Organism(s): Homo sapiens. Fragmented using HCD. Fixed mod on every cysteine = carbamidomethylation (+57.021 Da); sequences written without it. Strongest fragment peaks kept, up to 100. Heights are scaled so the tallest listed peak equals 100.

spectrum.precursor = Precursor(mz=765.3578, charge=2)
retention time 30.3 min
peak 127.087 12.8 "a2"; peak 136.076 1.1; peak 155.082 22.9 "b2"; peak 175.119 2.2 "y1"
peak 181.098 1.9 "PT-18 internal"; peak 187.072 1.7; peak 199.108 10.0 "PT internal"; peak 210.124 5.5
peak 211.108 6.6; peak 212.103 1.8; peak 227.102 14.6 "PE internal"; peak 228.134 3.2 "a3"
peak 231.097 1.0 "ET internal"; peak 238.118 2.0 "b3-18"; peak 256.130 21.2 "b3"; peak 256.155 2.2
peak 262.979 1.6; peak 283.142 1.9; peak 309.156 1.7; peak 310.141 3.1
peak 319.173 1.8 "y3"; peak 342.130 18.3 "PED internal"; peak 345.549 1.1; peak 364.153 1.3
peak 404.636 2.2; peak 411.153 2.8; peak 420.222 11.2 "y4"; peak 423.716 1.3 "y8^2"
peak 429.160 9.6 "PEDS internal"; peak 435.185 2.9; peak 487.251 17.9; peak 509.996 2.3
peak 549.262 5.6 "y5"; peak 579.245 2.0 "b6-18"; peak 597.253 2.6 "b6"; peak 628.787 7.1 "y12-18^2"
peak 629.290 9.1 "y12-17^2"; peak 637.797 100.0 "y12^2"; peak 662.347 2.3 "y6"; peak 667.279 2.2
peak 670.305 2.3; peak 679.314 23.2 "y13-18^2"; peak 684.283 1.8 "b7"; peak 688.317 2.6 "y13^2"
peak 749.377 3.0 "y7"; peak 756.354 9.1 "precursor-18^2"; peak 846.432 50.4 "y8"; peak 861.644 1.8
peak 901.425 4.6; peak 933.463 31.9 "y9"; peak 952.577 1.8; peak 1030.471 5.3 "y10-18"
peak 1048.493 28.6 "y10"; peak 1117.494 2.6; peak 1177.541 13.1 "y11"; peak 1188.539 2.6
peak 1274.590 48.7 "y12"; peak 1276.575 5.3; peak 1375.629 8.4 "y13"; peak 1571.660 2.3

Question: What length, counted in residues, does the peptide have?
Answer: Length: 15 residues.

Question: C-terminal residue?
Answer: Residue: arginine (R).

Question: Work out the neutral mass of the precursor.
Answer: Subtract 1.00728 from the m/z and multiply the result by 2: 1528.701 Da.

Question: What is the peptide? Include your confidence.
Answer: GPTPEDSPSLETGSR (0.99)

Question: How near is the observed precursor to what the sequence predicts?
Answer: The computed m/z is 765.3575; the error is therefore +0.3 ppm.

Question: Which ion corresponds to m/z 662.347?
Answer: For m/z 662.347, the assignment is y6: the last 6 residues (LETGSR), charge 1+.

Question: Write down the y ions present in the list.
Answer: y1, y3, y4, y5, y6, y7, y8, y9, y10, y11, y12 and y13.

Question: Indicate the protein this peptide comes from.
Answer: Golgi reassembly-stacking protein 1 (GORASP1, Q9BQQ3), residues 235 to 249.